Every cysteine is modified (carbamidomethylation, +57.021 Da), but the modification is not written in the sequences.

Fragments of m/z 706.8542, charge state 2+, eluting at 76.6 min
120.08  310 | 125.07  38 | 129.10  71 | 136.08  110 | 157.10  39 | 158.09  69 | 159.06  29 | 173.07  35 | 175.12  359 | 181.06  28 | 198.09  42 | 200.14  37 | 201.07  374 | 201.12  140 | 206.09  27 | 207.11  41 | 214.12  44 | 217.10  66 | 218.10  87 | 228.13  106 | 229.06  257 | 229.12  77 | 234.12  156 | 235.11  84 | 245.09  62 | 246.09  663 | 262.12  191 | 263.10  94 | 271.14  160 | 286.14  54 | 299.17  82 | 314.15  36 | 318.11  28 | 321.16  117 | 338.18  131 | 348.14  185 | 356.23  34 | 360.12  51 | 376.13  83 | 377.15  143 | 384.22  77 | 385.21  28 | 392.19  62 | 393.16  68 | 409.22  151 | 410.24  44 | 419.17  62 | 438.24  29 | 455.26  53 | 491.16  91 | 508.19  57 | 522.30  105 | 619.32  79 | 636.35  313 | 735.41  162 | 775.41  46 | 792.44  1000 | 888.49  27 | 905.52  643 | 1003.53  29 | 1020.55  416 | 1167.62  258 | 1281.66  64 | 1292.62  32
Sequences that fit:
- MNFDLGVNLAYR (confidence 99%)
Modified residues: none
Theoretical neutral mass: 1411.6918 Da
Precursor error: +1.4 ppm
Share of listed intensity explained: 85%
Bond coverage: 11 of 11
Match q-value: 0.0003
Taxon: Treponema denticola
Neutral mass: 1411.694 Da
Peak identities:
y1+ +R 175.12
y2+ +Y 338.18
y3+ +A 409.22
y4+ +L 522.30
y5+ +N 636.35
y6+ +V 735.41
y7+ +G 792.44
y8+ +L 905.52
y9+ +D 1020.55
y10+ +F 1167.62
y11+ +N 1281.66
b2+ +MN 246.09
b3+ +F 393.16
b4+ +D 508.19
y1-NH3+ 158.09
y2-NH3+ 321.16
y3-NH3+ 392.19
y5-NH3+ 619.32
y7-NH3+ 775.41
y8-NH3+ 888.49
y9-NH3+ 1003.53
b2-NH3+ 229.06
b3-NH3+ 376.13
b4-NH3+ 491.16
a2+ 218.10
int. GV-CO 129.10
int. GV 157.10
int. NL-CO 200.14
int. DL-CO 201.12
int. AY-CO 207.11
int. VN 214.12
int. NL 228.13
int. DL 229.12
int. NF-CO 234.12
int. AY 235.11
int. NF 262.12
int. FD 263.10
int. GVN 271.14
int. DLG 286.14
int. NLA 299.17
int. NFD 377.15
int. LGVN 384.22
int. DLGV 385.21
imm(F) 120.08
imm(Y) 136.08

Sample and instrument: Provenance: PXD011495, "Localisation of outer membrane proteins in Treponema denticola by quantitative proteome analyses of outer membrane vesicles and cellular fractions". The specimen is from Treponema denticola ATCC 35405. Label-free proteomics of Treponema denticola outer membrane vesicles and cellular fractions to localise outer membrane proteins and lipoproteins. Whole cell samples are compared with other fractions across replicates. The sample: strain: ATCC 35405. The protease here was trypsin. The instrument was Q Exactive, and the fragmentation method was HCD.